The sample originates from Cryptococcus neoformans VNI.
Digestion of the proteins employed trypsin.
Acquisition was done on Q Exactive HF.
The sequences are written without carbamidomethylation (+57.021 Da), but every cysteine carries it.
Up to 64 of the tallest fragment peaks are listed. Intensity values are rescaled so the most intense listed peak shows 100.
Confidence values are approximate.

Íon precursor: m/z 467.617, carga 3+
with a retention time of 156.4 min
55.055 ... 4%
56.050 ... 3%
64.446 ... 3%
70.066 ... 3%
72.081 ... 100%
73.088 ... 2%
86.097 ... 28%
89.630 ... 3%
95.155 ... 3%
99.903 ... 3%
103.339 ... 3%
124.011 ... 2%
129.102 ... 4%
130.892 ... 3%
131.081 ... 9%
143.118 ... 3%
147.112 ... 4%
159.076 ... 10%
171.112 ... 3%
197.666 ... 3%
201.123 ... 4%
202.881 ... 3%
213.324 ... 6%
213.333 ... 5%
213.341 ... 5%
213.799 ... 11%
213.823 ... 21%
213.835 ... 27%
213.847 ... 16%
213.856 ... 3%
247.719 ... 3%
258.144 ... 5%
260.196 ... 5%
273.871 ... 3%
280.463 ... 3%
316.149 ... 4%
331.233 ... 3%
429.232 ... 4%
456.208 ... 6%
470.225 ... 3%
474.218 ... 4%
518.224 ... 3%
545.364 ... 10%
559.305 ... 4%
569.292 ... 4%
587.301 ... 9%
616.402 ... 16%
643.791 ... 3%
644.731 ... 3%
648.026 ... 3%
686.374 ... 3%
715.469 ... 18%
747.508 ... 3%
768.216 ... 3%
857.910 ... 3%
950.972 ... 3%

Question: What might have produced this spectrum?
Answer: SAVTDLVVATLALK
Reliability: firm
Could also be: none

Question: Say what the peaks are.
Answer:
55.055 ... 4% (?)
56.050 ... 3% (?)
64.446 ... 3% (?)
70.066 ... 3% (?)
72.081 ... 100% (imm V)
73.088 ... 2% (?)
86.097 ... 28% (imm L/I)
89.630 ... 3% (?)
95.155 ... 3% (?)
99.903 ... 3% (?)
103.339 ... 3% (?)
124.011 ... 2% (?)
129.102 ... 4% (y1-18)
130.892 ... 3% (?)
131.081 ... 9% (a2)
143.118 ... 3% (int AV-28)
147.112 ... 4% (y1)
159.076 ... 10% (b2)
171.112 ... 3% (int AV)
197.666 ... 3% (?)
201.123 ... 4% (int VT)
202.881 ... 3% (?)
213.324 ... 6% (?)
213.333 ... 5% (?)
213.341 ... 5% (?)
213.799 ... 11% (?)
213.823 ... 21% (?)
213.835 ... 27% (?)
213.847 ... 16% (?)
213.856 ... 3% (?)
247.719 ... 3% (?)
258.144 ... 5% (b3)
260.196 ... 5% (y2)
273.871 ... 3% (?)
280.463 ... 3% (?)
316.149 ... 4% (int VTD)
331.233 ... 3% (y3)
429.232 ... 4% (int VTDL)
456.208 ... 6% (b5-18)
470.225 ... 3% (?)
474.218 ... 4% (b5)
518.224 ... 3% (?)
545.364 ... 10% (y5)
559.305 ... 4% (a6)
569.292 ... 4% (b6-18)
587.301 ... 9% (b6)
616.402 ... 16% (y6)
643.791 ... 3% (?)
644.731 ... 3% (?)
648.026 ... 3% (?)
686.374 ... 3% (b7)
715.469 ... 18% (y7)
747.508 ... 3% (?)
768.216 ... 3% (?)
857.910 ... 3% (?)
950.972 ... 3% (?)

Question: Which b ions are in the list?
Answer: b2, b3, b5, b6 and b7.

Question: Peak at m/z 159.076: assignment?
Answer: The identity of the m/z 159.076 peak is b2: the first 2 residues (SA), charge 1+.